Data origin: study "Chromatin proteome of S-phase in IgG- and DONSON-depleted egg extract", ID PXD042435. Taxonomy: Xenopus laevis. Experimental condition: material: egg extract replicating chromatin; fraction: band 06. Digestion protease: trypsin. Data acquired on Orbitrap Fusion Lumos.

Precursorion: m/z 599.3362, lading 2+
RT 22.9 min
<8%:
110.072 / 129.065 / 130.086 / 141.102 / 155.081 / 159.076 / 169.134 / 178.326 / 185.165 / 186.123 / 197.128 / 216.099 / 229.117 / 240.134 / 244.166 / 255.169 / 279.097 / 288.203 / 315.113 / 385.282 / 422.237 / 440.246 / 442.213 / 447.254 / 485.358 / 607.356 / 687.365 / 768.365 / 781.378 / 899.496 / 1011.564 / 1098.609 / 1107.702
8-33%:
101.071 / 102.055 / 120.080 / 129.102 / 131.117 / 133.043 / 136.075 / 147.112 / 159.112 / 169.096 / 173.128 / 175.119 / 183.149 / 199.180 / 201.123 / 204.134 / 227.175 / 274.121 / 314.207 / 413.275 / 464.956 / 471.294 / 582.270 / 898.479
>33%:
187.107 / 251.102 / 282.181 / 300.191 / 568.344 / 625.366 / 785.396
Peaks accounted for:
* 147.112 = y1 +K
* 204.134 = y2 +G
* 471.294 = y5 +PGL
* 568.344 = y6 +P
* 625.366 = y7 +G
* 785.396 = y8 +C(+57.02)
* 898.479 = y9 +L
* 1011.564 = y10 +L
* 187.107 = b2 +VS
* 300.191 = b3 +L
* 413.275 = b4 +L
* 129.102 = y1-H2O
* 130.086 = y1-NH3
* 186.123 = y2-H2O
* 768.365 = y8-NH3
* 169.096 = b2-H2O
* 282.181 = b3-H2O
* 159.112 = a2
* 385.282 = a4
* 155.081 = internal GP
* 173.128 = internal SL-CO
* 199.180 = internal LL-CO
* 201.123 = internal SL
* 227.175 = internal LL
* 274.121 = internal LC(+57.02)
* 314.207 = internal SLL
* 315.113 = internal C(+57.02)GP
* 422.237 = internal PPGLG
* 133.043 = immonium C(cam)
Peptide matches:
* VSLLC(+57.02)GPPGLGK (99%)
Modified residues: carbamidomethylation on C5; Formula: C53H92N14O15S; Error: -0.7 ppm; Bond coverage: 8 of 11; Precursor neutral mass: 1196.658 Da